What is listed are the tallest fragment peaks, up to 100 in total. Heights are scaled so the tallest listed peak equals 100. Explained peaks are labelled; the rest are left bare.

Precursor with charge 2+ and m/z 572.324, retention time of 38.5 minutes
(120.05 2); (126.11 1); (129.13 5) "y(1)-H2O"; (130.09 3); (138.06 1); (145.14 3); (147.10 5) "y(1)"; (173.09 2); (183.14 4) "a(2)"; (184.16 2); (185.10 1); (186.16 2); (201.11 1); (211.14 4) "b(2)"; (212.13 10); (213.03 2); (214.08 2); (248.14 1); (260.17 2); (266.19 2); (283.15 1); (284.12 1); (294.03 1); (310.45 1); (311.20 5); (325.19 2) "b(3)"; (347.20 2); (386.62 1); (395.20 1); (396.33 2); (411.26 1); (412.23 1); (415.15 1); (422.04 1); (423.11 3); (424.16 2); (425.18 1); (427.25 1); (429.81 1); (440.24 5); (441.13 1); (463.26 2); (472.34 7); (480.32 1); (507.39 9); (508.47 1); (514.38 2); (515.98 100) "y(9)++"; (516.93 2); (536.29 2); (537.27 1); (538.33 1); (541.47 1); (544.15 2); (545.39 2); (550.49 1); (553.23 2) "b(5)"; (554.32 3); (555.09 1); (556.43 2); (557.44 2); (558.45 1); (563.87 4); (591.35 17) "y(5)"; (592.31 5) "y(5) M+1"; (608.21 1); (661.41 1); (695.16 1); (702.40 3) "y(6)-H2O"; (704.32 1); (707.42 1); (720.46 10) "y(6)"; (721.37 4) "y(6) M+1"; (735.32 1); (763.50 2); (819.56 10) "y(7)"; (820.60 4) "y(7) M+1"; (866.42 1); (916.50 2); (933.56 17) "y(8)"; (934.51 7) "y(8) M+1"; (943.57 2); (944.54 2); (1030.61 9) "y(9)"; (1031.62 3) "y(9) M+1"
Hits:
1. IPNVEPFSLK, very high, 99%
Modifications: none; Calculated monoisotopic mass: 1142.6336 Da; Share of listed intensity explained: 61%; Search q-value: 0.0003; Protein match: Pyridoxal 5'-phosphate synthase subunit PdxT (pdxT, B8I364); Protein's organism: Ruminiclostridium cellulolyticum; Measured neutral mass: 1142.633 Da; Order not fixed by the main ion series: P6-L9

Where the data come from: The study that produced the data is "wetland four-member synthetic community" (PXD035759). A four-species synthetic wetland community (cellulolytic fermenter, sulfate reducer, hydrogenotrophic and acetoclastic methanogens) was grown on cellulose for 7 days, with or without daily sulfate addition, to study cross-feeding and the response to sulfate intrusion. The sample: organism: Ruminiclostridium cellulolyticum + Desulfovibrio vulgaris + Methanospirillum hungatei + Methanosaeta concilii; strain: H10 + Hildenborough + JF-1 + GP6; material: cells (quad-culture cell pellet); medium: modified VM medium with 10 g/L cellulose. Proteolysis: trypsin. Instrument and fragmentation method: LTQ Orbitrap Elite, HCD. Fragment m/z values are accurate only to about 0.5.